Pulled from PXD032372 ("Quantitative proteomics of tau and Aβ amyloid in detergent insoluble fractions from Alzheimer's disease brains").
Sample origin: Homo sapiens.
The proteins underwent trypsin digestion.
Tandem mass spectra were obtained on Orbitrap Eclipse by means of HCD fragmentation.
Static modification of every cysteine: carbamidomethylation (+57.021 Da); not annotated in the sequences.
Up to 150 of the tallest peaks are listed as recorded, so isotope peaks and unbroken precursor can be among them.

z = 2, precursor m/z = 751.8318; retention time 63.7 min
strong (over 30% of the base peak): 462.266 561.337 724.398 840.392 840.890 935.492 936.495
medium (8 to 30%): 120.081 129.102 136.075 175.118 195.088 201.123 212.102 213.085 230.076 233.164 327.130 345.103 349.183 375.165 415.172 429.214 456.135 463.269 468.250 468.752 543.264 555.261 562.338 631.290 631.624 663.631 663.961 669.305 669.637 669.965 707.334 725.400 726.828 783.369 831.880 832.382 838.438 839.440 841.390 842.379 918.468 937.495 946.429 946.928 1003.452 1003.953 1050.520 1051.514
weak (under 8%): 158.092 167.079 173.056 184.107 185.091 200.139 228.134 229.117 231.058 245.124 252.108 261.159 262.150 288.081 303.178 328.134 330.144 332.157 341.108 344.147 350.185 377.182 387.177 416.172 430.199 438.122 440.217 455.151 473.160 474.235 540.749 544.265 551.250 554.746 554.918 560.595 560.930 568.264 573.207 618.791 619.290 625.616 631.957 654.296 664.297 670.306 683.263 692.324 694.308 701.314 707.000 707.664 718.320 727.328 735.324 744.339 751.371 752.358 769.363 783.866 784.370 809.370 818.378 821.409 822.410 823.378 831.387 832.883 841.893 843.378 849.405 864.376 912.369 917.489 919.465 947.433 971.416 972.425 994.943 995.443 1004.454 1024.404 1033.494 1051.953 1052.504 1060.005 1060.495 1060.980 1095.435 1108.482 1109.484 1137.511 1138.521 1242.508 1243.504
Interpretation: FLFACETESDQR (prob. 90%)
Mods: only the fixed ones
Molecular formula: C64H95N17O23S
Calculated mass: 1501.6507 Da
Mass error: -1.1 ppm
Share of listed intensity explained: 5%
Bond coverage: 7 of 11
Organism: Homo sapiens
Measured neutral mass: 1501.649 Da
Order not shown by the fragments: F1-L2, T7-D10
Matched peaks: 120.081 = immonium F, 158.092 = y1-NH3, 175.118 = y1, 233.164 = a2, 261.159 = b2, 303.178 = y2, 735.324 = y6, 864.376 = y7, 1024.404 = y8, 1095.435 = y9, 1242.508 = y10, 1243.504 = y10+i
Probable co-eluting peptide: HGGYKPSDEHKTDLNPDNLQGGDDLDPNYVLSSR, charge 5, m/z 751.55; its peaks: 195.088 = b2, 252.108 = b3, 262.150 = y2, 349.183 = y3, 415.172 = b4, 462.266 = y4, 543.264 = b5, 561.337 = y5, 724.398 = y6, 838.438 = y7, 842.379 = b8, 935.492 = y8, 971.416 = b9, 1050.520 = y9, 1108.482 = b10